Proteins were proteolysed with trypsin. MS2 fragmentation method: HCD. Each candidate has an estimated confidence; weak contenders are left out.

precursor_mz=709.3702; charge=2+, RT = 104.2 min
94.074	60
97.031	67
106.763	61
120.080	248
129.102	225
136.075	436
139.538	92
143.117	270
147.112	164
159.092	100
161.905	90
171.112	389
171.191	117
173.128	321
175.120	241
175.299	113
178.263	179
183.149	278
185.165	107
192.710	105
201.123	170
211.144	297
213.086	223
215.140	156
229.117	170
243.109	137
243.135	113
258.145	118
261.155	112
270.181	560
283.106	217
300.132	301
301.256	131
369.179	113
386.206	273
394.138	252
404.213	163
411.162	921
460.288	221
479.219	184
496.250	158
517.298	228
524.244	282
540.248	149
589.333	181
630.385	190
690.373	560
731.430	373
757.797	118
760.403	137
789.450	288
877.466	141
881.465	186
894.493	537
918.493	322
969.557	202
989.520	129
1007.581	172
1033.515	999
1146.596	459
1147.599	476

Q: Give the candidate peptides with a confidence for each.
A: [Gln->pyro-Glu]-QGNQLYTLLEQK - almost certain

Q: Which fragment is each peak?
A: 129.102 -> y1-18, 136.075 -> immonium Y, 147.112 -> y1, 258.145 -> y2-17, 283.106 -> b3, 300.132 -> internal-GNQ, 386.206 -> y3-18, 394.138 -> b4-17, 404.213 -> y3, 411.162 -> b4, 496.250 -> a5, 517.298 -> y4, 524.244 -> b5, 630.385 -> y5, 731.430 -> y6, 877.466 -> y7-17, 894.493 -> y7, 1007.581 -> y8
Apparently also in the isolation window: GIVLDEVTEVSVR (2+), giving 171.112 -> b2, 175.120 -> y1, 270.181 -> b3, 460.288 -> y4, 589.333 -> y5, 789.450 -> y7, 918.493 -> y8, 1033.515 -> y9, 1146.596 -> y10